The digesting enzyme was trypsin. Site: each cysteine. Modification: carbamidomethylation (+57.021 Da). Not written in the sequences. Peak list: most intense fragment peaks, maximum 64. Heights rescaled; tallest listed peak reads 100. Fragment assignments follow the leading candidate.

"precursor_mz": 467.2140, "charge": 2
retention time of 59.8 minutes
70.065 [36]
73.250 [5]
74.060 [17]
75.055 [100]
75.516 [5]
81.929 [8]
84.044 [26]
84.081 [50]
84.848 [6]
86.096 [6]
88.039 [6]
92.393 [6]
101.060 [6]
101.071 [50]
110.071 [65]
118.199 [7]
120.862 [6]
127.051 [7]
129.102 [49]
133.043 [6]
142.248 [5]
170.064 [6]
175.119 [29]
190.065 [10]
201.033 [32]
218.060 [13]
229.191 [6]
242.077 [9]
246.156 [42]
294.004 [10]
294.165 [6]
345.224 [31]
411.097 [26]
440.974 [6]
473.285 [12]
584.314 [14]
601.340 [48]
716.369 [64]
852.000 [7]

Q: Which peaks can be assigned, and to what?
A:
716.369: y6
101.071: imm(Q)
601.340: y5
246.156: y2
345.224: y3
175.119: y1
84.044: imm(Q-NH3)
584.314: y5-NH3
218.060: b2
473.285: y4
190.065: a2
133.043: imm(C(cam))
88.039: imm(D)

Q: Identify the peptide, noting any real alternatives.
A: GCDQQVAR
ID confidence: firm

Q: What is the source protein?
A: Fumarate reductase flavoprotein subunit (frdA, O06913, Helicobacter pylori), residues 80 to 87.

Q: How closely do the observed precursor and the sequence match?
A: The calculated value is m/z 467.2140, and the resulting error is 0.0 ppm.